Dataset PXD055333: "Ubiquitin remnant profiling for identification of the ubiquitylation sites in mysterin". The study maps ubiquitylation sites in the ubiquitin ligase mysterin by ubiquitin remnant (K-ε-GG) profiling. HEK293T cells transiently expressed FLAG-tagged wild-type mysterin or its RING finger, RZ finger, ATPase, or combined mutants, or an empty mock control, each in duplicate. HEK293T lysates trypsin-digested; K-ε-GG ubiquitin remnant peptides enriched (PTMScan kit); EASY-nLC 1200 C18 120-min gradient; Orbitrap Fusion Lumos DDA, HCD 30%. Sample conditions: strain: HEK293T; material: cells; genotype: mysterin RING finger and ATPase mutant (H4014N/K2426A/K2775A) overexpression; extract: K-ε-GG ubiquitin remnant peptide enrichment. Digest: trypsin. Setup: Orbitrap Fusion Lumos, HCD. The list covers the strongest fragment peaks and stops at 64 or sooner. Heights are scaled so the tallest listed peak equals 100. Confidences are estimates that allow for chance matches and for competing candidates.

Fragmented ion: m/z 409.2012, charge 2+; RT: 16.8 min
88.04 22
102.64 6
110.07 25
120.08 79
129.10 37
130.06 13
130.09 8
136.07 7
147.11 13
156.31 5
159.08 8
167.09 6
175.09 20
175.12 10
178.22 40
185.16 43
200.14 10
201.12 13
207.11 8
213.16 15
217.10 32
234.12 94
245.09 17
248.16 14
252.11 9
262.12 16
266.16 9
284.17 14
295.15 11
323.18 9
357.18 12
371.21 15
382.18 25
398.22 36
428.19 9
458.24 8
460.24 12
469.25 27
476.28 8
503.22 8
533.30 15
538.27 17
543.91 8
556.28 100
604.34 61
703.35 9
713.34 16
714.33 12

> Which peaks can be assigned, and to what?
ion	m/z
y1	147.11
y2	284.17
y4	398.22
y5	469.25
y6	556.28
y7	703.35
b2	262.12
y1-H2O	129.10
y1-NH3	130.09
y2-H2O	266.16
y3-H2O	323.18
y6-H2O	538.27
b2-NH3	245.09
a2	234.12
internal-SA	159.08
internal-GGH	252.11
imm H	110.07
imm F	120.08

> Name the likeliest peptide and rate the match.
NFSAGGHK
Probability: 0.99
Also possible: none